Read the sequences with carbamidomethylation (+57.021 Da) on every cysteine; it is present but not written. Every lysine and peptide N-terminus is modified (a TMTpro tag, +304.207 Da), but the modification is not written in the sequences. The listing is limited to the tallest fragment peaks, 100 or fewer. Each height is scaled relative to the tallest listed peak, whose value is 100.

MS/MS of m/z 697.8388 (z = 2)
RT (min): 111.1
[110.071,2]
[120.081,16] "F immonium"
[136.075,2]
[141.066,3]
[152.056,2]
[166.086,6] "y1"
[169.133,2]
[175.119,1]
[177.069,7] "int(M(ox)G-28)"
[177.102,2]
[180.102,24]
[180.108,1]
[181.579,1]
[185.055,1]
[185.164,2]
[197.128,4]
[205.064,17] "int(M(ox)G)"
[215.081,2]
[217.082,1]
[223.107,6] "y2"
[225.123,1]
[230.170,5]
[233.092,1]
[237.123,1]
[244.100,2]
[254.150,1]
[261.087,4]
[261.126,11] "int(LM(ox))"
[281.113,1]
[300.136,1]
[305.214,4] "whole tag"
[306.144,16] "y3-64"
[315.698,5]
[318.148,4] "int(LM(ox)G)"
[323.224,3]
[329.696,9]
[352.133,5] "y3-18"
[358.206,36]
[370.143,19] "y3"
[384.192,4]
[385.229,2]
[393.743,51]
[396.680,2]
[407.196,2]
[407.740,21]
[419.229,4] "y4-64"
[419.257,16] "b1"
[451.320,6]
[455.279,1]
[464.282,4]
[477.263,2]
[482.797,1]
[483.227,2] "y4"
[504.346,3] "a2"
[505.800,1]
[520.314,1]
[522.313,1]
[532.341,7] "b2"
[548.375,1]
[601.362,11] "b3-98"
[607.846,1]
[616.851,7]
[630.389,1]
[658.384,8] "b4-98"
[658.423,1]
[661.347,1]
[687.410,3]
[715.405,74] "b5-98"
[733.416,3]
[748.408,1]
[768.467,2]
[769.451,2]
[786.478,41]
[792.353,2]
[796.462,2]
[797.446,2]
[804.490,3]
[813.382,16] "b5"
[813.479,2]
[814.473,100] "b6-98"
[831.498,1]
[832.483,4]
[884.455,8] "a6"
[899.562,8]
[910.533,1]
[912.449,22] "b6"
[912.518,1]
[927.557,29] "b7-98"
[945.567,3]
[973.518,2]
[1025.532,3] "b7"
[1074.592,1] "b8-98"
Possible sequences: {"NLS(ph)GGVLM(ox)GF": "very strong, 99%"}
Calculated monoisotopic mass: 1393.6637 Da
Error: -0.5 ppm
Share of listed intensity explained: 56%
Bonds covered: 7 of 9
Protein match: DENN domain containing 4A (Dennd4a, E9Q8V6)
Protein positions: 1034-1043
Organism: Mus musculus

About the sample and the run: Organism: Mus musculus. The sample: material: chondrocytes; extract: phosphopeptide enriched (Fe-NTA); fraction: 02. The protein sample was treated with trypsin for digestion. Instrument used: Orbitrap Fusion Lumos.